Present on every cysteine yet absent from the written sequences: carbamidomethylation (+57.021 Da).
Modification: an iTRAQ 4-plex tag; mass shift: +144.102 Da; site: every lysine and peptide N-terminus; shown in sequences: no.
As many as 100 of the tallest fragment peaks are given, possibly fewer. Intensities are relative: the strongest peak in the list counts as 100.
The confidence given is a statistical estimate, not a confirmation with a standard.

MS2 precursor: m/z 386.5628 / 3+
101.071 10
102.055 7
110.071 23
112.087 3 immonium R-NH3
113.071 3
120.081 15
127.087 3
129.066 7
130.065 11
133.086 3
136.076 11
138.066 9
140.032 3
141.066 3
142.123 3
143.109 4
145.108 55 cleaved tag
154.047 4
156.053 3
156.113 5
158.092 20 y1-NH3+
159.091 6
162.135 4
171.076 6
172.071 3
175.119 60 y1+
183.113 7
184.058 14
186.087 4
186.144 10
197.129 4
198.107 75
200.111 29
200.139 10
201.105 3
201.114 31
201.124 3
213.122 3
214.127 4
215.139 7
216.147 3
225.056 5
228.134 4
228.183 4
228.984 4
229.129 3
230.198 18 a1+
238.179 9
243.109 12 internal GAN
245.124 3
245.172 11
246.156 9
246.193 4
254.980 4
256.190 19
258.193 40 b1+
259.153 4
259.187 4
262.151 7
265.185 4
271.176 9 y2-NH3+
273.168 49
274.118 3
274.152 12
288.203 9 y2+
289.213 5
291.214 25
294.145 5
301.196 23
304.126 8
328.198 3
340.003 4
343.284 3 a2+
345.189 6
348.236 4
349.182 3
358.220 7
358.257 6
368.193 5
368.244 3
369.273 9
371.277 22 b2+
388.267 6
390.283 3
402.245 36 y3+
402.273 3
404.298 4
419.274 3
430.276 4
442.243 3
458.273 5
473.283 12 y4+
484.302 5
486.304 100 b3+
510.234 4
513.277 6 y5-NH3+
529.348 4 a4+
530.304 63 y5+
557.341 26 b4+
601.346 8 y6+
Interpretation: LLDAAGANLR
Estimated confidence: 99%
Modifications: only the fixed ones; Elemental formula: C47[13C]3H88N15[15N]O15; Precursor mass error: -1.8 ppm; Explained intensity: 43%; Species: Mus musculus

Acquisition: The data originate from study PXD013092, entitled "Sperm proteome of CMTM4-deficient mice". The sample originates from Mus musculus. Experimental condition: material: sperm; itraq mix: Cmtm4 knockout and wild type. Enzyme used for proteolysis: trypsin. Acquisition was done on Q Exactive.